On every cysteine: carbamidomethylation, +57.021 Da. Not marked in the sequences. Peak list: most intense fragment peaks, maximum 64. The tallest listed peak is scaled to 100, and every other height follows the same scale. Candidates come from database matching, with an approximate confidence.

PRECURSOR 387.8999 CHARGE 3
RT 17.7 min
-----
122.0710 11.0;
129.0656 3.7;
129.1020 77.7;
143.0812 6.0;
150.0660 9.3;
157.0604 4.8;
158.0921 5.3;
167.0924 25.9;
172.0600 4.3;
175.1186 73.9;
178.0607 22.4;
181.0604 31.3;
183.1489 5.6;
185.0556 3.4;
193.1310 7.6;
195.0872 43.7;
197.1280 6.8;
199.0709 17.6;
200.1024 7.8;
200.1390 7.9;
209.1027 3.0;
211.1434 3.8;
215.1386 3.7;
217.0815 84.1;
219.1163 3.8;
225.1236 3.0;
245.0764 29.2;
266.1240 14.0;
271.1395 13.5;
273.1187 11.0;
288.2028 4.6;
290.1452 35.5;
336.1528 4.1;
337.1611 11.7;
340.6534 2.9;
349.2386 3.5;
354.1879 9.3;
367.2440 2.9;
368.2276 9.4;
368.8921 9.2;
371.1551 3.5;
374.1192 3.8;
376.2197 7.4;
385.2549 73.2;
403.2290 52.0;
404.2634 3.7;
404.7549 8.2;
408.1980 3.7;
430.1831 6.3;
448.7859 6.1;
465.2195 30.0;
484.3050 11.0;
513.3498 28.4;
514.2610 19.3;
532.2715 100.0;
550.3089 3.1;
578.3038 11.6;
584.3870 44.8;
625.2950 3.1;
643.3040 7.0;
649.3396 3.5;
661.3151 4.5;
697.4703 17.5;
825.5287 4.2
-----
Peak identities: y1 +R (175.1186) | y2 +I (288.2028) | y3 +P (385.2549) | y3²⁺ (193.1310) | y4 +K (513.3498) | y5 +A (584.3870) | y6 +I (697.4703) | y6²⁺ (349.2386) | y7 +Q (825.5287) | y8²⁺ +A (448.7859) | y9²⁺ +A (484.3050) | y10³⁺ +H (368.8921) | b2 +GH (195.0872) | b3 +A (266.1240) | b4 +A (337.1611) | b5 +Q (465.2195) | b6 +I (578.3038) | b7 +A (649.3396) | y1-NH3 (158.0921) | y3-H2O (367.2440) | y3-NH3 (368.2276) | y7-NH3²⁺ (404.7549) | a2 (167.0924) | a6 (550.3089) | AA internal (143.0812) | PI-CO internal (183.1489) | AQ internal (200.1024) | AK internal (200.1390) | HA internal (209.1027) | PI internal (211.1434) | AAQ internal (271.1395) | HAAQ internal (408.1980)
Best hit: GHAAQIAKPIR [99%]
Modifications: none
Monoisotopic mass: 1160.6778 Da
Share of listed intensity explained: 46%
From protein: Kinesin heavy chain (P21613)
Location: 916-926
Precursor neutral mass: 1160.678 Da
Residues whose order the peaks leave open: none

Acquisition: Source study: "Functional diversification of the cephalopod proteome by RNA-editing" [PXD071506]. Organisms in this study: Homo sapiens and Doryteuthis pealeii. Digestion enzyme: trypsin. The measurements used Orbitrap Exploris 480 as the mass spectrometer and HCD for fragmentation.